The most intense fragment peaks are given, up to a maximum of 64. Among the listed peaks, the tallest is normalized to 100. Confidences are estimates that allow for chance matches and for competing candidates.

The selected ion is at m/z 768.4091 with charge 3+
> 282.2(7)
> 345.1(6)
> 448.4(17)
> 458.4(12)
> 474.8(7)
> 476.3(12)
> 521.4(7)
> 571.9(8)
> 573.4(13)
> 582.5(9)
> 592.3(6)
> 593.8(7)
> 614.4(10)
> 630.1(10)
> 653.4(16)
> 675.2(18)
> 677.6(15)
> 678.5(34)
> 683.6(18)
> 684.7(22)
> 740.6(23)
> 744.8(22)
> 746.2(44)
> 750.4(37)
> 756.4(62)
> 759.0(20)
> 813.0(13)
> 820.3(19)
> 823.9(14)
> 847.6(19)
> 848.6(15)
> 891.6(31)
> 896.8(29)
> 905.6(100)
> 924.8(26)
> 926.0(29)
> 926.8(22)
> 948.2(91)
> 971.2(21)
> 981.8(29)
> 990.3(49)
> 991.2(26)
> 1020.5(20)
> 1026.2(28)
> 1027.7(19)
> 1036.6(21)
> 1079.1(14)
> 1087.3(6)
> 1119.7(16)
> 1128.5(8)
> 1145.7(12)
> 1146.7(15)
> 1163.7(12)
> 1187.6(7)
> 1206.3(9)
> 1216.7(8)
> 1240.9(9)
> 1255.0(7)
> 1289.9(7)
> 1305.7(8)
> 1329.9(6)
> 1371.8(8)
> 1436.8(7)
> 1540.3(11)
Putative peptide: SFAGINGVPIALNTTDTEEIIK, highly likely, 90%
Modifications: none
Precursor mass error: -0.1 ppm
Share of listed intensity explained: 34%
Cleavages seen: 8 of 21
Organism: Staphylococcus aureus
Neutral mass: 2302.205 Da
Stretches of unproven order: S1-G4, N6-V8, P9-A11, N13-T14, D16-I21
Identified fragments:
> 282.2(7) (unassigned)
> 345.1(6) (b(4)-H2O)
> 448.4(17) (unassigned)
> 458.4(12) (unassigned)
> 474.8(7) (y(8)^2)
> 476.3(12) (b(5))
> 521.4(7) (unassigned)
> 571.9(8) (unassigned)
> 573.4(13) (unassigned)
> 582.5(9) (y(10)^2)
> 592.3(6) (unassigned)
> 593.8(7) (unassigned)
> 614.4(10) (y(5)-NH3)
> 630.1(10) (unassigned)
> 653.4(16) (unassigned)
> 675.2(18) (unassigned)
> 677.6(15) (unassigned)
> 678.5(34) (b(14)^2)
> 683.6(18) (unassigned)
> 684.7(22) (unassigned)
> 740.6(23) (unassigned)
> 744.8(22) (unassigned)
> 746.2(44) (b(8))
> 750.4(37) (unassigned)
> 756.4(62) (unassigned)
> 759.0(20) (unassigned)
> 813.0(13) (unassigned)
> 820.3(19) (unassigned)
> 823.9(14) (unassigned)
> 847.6(19) (y(7))
> 848.6(15) (unassigned)
> 891.6(31) (unassigned)
> 896.8(29) (unassigned)
> 905.6(100) (y(17)-H2O^2)
> 924.8(26) (unassigned)
> 926.0(29) (unassigned)
> 926.8(22) (unassigned)
> 948.2(91) (y(8))
> 971.2(21) (y(18)^2)
> 981.8(29) (unassigned)
> 990.3(49) (unassigned)
> 991.2(26) (unassigned)
> 1020.5(20) (unassigned)
> 1026.2(28) (y(20)-H2O^2)
> 1027.7(19) (b(11))
> 1036.6(21) (unassigned)
> 1079.1(14) (b(21)^2)
> 1087.3(6) (unassigned)
> 1119.7(16) (unassigned)
> 1128.5(8) (unassigned)
> 1145.7(12) (unassigned)
> 1146.7(15) (unassigned)
> 1163.7(12) (y(10))
> 1187.6(7) (unassigned)
> 1206.3(9) (unassigned)
> 1216.7(8) (unassigned)
> 1240.9(9) (unassigned)
> 1255.0(7) (unassigned)
> 1289.9(7) (unassigned)
> 1305.7(8) (unassigned)
> 1329.9(6) (unassigned)
> 1371.8(8) (unassigned)
> 1436.8(7) (unassigned)
> 1540.3(11) (unassigned)

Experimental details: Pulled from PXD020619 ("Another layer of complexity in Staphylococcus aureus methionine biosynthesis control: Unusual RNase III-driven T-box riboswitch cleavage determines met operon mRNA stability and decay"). Species sampled: Staphylococcus aureus subsp. aureus str. Newman. Sample conditions: strain: Newman; material: cells; medium: chemically defined medium without methionine; treatment: methionine addition after methionine deprivation; dose: 10 mM methionine. The digesting enzyme was trypsin. Low-resolution MS/MS; allow 0.5 m/z on fragment masses.